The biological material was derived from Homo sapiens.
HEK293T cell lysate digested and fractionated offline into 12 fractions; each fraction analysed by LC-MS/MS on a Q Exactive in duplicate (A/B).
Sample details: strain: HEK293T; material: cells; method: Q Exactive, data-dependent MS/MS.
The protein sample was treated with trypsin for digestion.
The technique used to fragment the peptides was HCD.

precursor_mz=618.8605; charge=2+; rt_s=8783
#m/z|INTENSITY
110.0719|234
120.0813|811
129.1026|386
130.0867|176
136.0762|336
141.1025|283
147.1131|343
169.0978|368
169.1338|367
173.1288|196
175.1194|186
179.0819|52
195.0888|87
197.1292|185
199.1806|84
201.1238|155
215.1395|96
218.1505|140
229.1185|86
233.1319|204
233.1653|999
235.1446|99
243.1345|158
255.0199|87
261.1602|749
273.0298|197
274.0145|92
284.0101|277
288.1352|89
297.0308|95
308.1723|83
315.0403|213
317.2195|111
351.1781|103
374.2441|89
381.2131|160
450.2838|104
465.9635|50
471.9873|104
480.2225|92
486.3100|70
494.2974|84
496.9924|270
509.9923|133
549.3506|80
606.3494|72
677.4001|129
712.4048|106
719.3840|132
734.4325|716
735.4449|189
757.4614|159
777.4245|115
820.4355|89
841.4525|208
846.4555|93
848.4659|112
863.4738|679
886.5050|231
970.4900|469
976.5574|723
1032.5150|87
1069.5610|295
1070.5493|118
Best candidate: FLLEGQVFRK [secure]
Modified residues: none; Calculated mass: 1235.7026 Da; Precursor mass error: +3.1 ppm; Protein match: Probable ATP-dependent RNA helicase DHX37 (DHX37, Q8IY37); Precursor neutral mass: 1235.706 Da
Peak labels: 120.0813 imm F, 129.1026 y1-H2O+, 130.0867 y1-NH3+, 147.1131 y1+, 215.1395 int(LE-CO), 233.1653 a2+, 243.1345 int(LE), 261.1602 b2+, 374.2441 b3+, 450.2838 y3+, 549.3506 y4+, 734.4325 y6+, 846.4555 y7-NH3+, 863.4738 y7+, 976.5574 y8+
Probably mixed in: APVEEAFLYAK (2+), giving 169.0978 b2+, 218.1505 y2+, 381.2131 y3+, 494.2974 y4+, 712.4048 y6+, 970.4900 y8+, 1069.5610 y9+